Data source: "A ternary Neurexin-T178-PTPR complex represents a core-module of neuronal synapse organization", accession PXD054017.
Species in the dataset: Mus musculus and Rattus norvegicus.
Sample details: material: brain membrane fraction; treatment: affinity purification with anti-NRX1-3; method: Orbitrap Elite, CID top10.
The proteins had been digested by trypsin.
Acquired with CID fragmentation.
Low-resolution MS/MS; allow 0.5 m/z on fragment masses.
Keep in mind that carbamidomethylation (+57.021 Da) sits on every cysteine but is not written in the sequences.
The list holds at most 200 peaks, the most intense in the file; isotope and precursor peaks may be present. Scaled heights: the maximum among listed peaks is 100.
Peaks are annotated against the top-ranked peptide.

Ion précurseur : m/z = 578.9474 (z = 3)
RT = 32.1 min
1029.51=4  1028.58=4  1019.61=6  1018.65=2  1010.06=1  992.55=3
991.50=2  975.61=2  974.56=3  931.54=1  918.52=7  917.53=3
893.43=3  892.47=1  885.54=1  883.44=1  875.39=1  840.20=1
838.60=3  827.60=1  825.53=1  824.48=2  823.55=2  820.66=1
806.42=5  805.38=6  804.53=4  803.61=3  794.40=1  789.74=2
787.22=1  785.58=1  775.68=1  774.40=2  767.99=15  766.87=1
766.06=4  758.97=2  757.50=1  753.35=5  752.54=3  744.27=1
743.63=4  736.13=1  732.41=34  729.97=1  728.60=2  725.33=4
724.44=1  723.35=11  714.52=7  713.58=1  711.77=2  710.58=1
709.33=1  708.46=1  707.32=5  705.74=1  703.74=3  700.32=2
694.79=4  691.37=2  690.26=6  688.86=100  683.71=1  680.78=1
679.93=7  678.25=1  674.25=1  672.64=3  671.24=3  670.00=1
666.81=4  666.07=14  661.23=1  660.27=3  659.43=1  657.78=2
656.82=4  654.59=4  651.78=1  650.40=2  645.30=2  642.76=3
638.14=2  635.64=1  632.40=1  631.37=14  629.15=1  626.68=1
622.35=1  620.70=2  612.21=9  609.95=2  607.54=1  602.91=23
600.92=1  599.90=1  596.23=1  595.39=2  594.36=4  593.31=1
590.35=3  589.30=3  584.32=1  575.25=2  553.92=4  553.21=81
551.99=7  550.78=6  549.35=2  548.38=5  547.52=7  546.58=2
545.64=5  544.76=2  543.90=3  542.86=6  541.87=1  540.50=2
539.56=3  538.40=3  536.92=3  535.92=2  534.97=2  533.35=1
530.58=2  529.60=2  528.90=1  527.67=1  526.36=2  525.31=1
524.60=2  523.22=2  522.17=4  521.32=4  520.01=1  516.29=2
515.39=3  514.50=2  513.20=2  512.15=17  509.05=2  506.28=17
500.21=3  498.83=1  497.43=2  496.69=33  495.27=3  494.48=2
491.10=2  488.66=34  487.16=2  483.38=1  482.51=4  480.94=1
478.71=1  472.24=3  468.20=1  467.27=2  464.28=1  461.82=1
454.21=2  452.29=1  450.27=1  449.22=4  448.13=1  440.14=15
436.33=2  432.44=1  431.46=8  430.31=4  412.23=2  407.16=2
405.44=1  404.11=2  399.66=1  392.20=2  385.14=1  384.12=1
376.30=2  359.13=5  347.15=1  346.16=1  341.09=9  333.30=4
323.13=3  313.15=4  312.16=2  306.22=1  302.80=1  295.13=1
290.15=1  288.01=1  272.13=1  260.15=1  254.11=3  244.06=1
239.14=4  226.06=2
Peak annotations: y7++ (440.14); y8 (992.55); y8++ (496.69); y9++ (553.21); y10++ (602.91); y12++ (688.86); y13++ (732.41); y13+++ (488.66); y14++ (767.99); b4 (359.13); b4-H2O (341.09); b7-H2O (612.21); b14++ or y13-H2O++ (723.35)
Candidate sequences: {"EAASN[Deamidated]GVLIQM[Oxidation]EKGDR": 0.98}
PTMs: deamidation on N5 and oxidation on M11
Theoretical neutral mass: 1733.8254 Da
Share of listed intensity explained: 43%
Precursor neutral mass: 1733.820 Da
Order not shown by the fragments: E1-A2, N5-G6, Q10-R16